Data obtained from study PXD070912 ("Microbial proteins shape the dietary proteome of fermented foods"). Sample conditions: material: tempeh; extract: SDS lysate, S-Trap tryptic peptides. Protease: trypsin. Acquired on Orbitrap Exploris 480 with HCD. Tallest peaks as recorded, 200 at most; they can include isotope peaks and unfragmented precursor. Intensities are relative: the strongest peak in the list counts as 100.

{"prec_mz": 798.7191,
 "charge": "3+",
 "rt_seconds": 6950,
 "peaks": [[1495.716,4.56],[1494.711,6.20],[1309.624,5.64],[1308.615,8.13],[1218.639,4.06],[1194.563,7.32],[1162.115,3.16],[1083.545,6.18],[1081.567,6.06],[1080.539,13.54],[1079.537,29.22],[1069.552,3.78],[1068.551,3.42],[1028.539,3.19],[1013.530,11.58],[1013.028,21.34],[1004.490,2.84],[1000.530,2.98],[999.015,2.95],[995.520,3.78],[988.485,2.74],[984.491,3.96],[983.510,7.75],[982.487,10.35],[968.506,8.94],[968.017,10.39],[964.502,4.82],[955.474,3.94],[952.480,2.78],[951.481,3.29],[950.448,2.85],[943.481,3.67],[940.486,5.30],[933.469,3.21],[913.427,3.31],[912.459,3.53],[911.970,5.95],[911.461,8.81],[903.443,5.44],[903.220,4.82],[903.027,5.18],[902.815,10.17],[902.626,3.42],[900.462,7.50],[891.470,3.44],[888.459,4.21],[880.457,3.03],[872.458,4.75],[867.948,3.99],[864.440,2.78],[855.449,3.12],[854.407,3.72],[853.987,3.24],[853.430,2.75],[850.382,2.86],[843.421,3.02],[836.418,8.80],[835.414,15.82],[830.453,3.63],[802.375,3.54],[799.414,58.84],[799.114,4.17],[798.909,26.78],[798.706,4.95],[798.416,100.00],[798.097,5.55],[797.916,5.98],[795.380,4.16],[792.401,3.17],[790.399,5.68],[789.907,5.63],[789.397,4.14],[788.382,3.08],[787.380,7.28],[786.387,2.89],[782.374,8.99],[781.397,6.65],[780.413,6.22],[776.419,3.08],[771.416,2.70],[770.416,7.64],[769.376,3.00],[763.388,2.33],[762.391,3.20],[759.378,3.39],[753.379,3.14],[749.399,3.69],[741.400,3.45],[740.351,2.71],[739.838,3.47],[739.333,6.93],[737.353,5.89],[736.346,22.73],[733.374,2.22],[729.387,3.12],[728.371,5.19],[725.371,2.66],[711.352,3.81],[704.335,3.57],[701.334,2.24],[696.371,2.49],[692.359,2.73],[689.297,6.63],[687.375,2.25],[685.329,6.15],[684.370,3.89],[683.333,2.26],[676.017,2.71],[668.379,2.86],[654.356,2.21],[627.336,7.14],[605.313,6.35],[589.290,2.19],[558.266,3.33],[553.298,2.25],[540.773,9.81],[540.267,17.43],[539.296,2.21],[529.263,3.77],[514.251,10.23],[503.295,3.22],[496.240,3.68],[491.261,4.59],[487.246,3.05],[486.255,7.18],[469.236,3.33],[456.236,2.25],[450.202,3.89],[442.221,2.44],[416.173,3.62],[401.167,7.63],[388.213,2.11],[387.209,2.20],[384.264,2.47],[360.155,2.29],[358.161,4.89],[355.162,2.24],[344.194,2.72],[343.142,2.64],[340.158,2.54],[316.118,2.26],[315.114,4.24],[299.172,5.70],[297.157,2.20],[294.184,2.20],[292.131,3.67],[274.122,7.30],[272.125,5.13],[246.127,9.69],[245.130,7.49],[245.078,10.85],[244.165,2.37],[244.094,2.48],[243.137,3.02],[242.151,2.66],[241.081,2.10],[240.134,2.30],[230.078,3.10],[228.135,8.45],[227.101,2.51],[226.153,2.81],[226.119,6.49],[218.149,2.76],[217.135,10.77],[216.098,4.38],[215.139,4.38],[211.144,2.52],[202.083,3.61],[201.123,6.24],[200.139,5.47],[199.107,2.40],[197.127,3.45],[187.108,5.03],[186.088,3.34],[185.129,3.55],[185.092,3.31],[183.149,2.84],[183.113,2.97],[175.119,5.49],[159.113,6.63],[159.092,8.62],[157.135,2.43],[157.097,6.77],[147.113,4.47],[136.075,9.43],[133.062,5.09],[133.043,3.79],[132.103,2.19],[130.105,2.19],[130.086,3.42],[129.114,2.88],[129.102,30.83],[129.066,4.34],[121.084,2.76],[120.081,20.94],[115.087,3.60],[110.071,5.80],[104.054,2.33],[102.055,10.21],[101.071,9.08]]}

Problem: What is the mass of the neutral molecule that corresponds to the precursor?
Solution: Applying (m/z − 1.00728) × 3 yields 2393.135 Da.

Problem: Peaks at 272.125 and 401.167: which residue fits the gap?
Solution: The peaks are 129.042 apart, matching glutamate (E) with residue mass 129.043.

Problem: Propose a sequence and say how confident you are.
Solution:
#1 GVDEIIC(+57.02)ISVNDPFVMNSWAK | 0.99

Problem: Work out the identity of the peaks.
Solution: 129.10 -> a2, 1079.54 -> y9, 736.35 -> y6, 120.08 -> Imm-F, 540.27 -> y9++, 835.41 -> y7, 1080.54 -> y9 isotope, 982.49 -> y8, 514.25 -> b5, 102.06 -> Imm-E, 540.77 -> y9++ isotope, 836.42 -> y7 isotope, 159.09 -> Imm-W, 1308.62 -> y11, 401.17 -> b4, 1194.56 -> y10, 486.26 -> a5, 627.34 -> b6, 157.10 -> b2, 201.12 -> y2-NH3, 1494.71 -> y13, 737.35 -> y6 isotope, 1309.62 -> y11 isotope, 200.14 -> y2-H2O, 272.13 -> b3, 358.16 -> int(DEI), 491.26 -> y4, 1495.72 -> y13 isotope, 147.11 -> y1, 133.04 -> Imm-C(cam), 1069.55 -> b10-H2O isotope, 496.24 -> b5-H2O, 704.34 -> y12++, 130.09 -> y1-NH3, 1068.55 -> b10-H2O, 121.08 -> Imm-F isotope, 218.15 -> y2, 988.49 -> y17-H2O++, 104.05 -> Imm-M, 360.16 -> int(DPF), 387.21 -> int(IIC(+57.02)), 130.11 -> a2 isotope

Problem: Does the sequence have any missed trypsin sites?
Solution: None.

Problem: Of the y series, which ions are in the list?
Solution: y1, y2, y4, y6, y7, y8, y9, y10, y11, y12 and y13.

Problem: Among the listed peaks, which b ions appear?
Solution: b2, b3, b4, b5 and b6.